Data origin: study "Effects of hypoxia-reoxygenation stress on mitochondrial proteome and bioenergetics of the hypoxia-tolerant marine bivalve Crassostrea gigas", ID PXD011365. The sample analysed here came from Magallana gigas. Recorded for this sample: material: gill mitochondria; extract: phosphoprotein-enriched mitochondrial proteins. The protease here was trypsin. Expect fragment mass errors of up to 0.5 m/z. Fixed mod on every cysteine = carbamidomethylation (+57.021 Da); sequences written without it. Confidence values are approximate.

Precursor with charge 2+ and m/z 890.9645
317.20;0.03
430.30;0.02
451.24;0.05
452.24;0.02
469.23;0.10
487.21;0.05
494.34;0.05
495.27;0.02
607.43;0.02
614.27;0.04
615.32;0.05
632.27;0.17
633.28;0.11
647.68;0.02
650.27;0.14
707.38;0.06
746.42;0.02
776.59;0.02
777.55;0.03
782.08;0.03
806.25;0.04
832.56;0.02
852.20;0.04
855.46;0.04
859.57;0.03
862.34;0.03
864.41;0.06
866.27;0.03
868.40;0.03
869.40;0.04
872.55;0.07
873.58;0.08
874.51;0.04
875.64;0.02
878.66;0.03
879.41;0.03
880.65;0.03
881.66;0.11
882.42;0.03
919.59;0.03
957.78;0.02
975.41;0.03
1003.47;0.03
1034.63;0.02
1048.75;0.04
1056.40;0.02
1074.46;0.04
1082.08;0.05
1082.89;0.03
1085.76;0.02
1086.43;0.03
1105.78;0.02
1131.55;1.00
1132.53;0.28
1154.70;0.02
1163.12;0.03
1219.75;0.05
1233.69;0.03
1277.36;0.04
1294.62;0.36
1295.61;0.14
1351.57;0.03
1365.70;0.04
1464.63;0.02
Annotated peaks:
317.20: y3 +AAR
430.30: y4 +I
707.38: y6 +NY
919.59: y8 +LV
1034.63: y9 +D
1131.55: y10 +P
1294.62: y11 +Y
1365.70: y12 +A
487.21: b5
650.27: b6 +Y
862.34: b8 +PD
975.41: b9 +L
1074.46: b10 +V
1351.57: b12 +NY
1464.63: b13 +I
469.23: b5-H2O
632.27: b6-H2O
1056.40: b10-H2O
881.66: precursor-H2O++
1132.53: y10 isotope
1295.61: y11 isotope
Sequence: SLNTAYPDLVNYIAAR (high, 99%)
PTMs: none
Calculated monoisotopic mass: 1779.9155 Da
Order not fixed by the main ion series: S1-T4, N11-Y12, A14-R16